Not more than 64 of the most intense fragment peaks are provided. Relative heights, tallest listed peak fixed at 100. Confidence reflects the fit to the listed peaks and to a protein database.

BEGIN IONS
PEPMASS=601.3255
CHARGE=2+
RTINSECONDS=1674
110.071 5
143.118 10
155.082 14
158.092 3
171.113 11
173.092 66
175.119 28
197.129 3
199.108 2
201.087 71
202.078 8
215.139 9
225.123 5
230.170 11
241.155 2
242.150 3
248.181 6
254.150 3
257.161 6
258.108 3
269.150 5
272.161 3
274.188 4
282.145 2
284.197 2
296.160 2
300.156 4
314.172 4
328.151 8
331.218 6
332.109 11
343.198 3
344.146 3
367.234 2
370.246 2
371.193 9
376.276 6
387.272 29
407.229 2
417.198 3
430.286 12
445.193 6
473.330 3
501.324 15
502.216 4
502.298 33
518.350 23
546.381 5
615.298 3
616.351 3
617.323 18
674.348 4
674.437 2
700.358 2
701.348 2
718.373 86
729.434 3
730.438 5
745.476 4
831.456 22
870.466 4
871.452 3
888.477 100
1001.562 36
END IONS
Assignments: 175.12 (y1 +R), 274.19 (y2 +V), 387.27 (y3 +L), 502.30 (y4 +D), 617.32 (y5 +D), 718.37 (y6 +T), 831.46 (y7 +I), 888.48 (y8 +G), 1001.56 (y9 +L), 201.09 (b2 +AE), 314.17 (b3 +L), 371.19 (b4 +G), 158.09 (y1-NH3), 257.16 (y2-NH3), 370.25 (y3-NH3), 701.35 (y6-NH3), 407.23 (y7-H2O 2+), 870.47 (y8-H2O), 871.45 (y8-NH3), 296.16 (b3-H2O), 173.09 (a2), 343.20 (a4), 143.12 (internal LG-CO), 171.11 (internal LG), 197.13 (internal IT-H2O), 215.14 (internal IT), 254.15 (internal GIT-H2O), 272.16 (internal GIT), 282.15 (internal ELG-H2O), 284.20 (internal LGI), 300.16 (internal ELG), 332.11 (internal TDD), 344.15 (internal DDL), 445.19 (internal ITDD)
Peptide candidates:
- AELGITDDLVR (near certain, 99%)
PTMs: none
Molecular formula: C51H88N14O19
Calculated monoisotopic mass: 1200.6350 Da
Share of listed intensity explained: 77%
Bond coverage: 9 of 10

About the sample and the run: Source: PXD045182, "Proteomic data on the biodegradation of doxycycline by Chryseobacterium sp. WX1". The sample was taken from Chryseobacterium sp. P567. A doxycycline-degrading bacterium, Chryseobacterium sp. WX1, was studied to understand the molecular basis of doxycycline degradation. Cells were grown in triplicate in degradation medium with or without doxycycline (50 mg/L) for 24 h, and proteomes were compared by TMT-labelled quantitative proteomics, with the pooled TMT sample fractionated into 14 runs. The sample: strain: WX1; material: cells; time: 24 h; medium: doxycycline degradation medium. The protease used was trypsin. Instrument: Orbitrap Exploris 480; fragmentation: HCD.